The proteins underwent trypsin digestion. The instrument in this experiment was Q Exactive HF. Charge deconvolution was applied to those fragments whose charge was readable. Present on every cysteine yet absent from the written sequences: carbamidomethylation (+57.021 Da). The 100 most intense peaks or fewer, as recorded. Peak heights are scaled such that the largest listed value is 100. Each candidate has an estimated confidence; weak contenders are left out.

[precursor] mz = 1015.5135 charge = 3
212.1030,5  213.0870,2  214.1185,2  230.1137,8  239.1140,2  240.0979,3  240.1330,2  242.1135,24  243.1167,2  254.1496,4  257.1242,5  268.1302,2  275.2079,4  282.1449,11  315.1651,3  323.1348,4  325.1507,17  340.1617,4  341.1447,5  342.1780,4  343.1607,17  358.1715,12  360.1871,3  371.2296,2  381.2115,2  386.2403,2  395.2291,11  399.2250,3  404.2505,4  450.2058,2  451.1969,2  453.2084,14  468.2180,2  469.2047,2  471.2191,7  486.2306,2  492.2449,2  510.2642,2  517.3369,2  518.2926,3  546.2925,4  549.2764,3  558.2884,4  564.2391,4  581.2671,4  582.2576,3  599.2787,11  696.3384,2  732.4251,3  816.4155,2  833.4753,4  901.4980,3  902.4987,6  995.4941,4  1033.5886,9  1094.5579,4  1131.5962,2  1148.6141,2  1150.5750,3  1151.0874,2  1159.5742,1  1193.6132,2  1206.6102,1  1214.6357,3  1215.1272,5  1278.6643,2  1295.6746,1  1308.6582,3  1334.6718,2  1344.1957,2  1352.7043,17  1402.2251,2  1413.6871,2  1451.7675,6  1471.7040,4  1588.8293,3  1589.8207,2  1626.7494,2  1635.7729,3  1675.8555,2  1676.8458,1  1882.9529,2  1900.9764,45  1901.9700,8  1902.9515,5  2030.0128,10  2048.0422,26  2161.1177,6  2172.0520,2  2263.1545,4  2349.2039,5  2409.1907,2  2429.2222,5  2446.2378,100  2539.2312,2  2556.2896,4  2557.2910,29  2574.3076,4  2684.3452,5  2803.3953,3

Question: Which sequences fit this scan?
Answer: (ac)-AQTQQPSTIFPQSHVGFDSITSQIEKK 0.99

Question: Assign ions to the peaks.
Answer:
2446.2378: y22
1900.9764: y17
2557.2910: y23-NH3
2048.0422: y18
242.1135: b2
343.1607: b3
325.1507: b3-H2O
1352.7043: y12
453.2084: b4-H2O
358.1715: QTQ internal
599.2787: b5
2030.0128: y18-H2O
1033.5886: y9
1901.9700: y17 M+1
230.1137: QT internal
471.2191: b4
1451.7675: y13
2161.1177: y19
2429.2222: y22-NH3
2349.2039: y21
212.1030: QT-H2O internal
2684.3452: y24-H2O
1215.1272: y22-H2O²⁺ M+1
257.1242: QQ internal
275.2079: y2
581.2671: b5-H2O
340.1617: QTQ-H2O internal
2574.3076: y23
546.2925: PSTIF internal
404.2505: y3
833.4753: y7
2556.2896: y23-H2O
1214.6357: y22-H2O²⁺
1588.8293: y14
399.2250: PSTI internal
2803.3953: y25
315.1651: a3
549.2764: PQSHV internal
582.2576: b5-NH3
732.4251: y6
517.3369: y4
214.1185: a2
371.2296: IEK internal
1131.5962: y20²⁺
243.1167: b2 M+1
486.2306: QTQQ internal
1278.6643: y11-NH3
1589.8207: y14 M+1
1882.9529: y17-H2O
1148.6141: y10
450.2058: PQSH internal
696.3384: b6
386.2403: y3-H2O
1402.2251: y25²⁺
1675.8555: y15
1676.8458: y15 M+1
1295.6746: y11

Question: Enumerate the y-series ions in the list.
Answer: y2, y3, y4, y6, y7, y9, y10, y11, y12, y13, y14, y15, y17, y18, y19, y20, y21, y22, y23 and y25.